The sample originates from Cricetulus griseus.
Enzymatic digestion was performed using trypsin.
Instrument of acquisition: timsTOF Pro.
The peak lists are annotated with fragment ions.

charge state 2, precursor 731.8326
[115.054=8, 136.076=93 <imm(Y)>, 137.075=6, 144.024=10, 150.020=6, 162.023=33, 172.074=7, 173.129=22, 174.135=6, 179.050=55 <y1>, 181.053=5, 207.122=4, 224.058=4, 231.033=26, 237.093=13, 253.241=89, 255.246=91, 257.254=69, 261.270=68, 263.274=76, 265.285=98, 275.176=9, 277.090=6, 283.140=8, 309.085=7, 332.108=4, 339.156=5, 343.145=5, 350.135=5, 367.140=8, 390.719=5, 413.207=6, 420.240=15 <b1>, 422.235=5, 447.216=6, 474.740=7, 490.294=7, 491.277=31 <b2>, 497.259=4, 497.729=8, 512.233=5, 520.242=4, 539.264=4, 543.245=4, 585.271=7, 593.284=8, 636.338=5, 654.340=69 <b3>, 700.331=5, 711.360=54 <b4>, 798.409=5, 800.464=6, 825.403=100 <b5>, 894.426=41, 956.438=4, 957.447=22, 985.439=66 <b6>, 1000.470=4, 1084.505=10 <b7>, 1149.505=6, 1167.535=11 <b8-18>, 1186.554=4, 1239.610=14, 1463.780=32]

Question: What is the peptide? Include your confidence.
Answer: (+304.21)-DAYGNC(+57.02)VTVC(+57.02) (confidence 99%)

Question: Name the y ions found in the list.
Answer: y1.

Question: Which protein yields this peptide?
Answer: Multifunctional protein CAD (Cad, A0A9J7GDP4), residues 607 to 616; it is shared, with other genes numbering 1.

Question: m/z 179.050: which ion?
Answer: m/z 179.050 is due to y1, that is, the last residue (C), charge 1+.

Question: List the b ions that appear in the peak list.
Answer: b1, b2, b3, b4, b5, b6 and b7.